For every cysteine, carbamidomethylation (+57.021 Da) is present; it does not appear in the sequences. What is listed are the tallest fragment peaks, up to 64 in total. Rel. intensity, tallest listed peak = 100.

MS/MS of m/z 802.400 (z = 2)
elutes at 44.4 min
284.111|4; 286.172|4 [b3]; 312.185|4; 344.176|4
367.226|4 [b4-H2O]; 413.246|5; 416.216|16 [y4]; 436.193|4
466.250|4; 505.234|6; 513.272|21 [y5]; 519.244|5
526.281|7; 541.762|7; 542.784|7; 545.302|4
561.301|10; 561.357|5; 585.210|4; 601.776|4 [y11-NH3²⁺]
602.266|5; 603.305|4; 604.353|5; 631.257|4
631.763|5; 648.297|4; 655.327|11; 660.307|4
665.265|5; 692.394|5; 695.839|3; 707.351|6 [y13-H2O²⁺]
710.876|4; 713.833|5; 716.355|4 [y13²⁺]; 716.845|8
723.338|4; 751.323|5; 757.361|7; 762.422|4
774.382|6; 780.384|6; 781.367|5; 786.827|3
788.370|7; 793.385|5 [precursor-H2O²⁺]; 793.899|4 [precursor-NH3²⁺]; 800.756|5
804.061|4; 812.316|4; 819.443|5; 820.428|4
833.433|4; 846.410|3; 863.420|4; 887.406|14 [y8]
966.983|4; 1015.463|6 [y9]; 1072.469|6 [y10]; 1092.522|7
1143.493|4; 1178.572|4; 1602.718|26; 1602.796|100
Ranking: {"TALVFGQMNEPPGSR": 0.90}
Formula: C69H110N20O22S | Bonds covered: 7 of 14 | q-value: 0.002 | Observed mass: 1602.785 Da

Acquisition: Digestion was done with trypsin.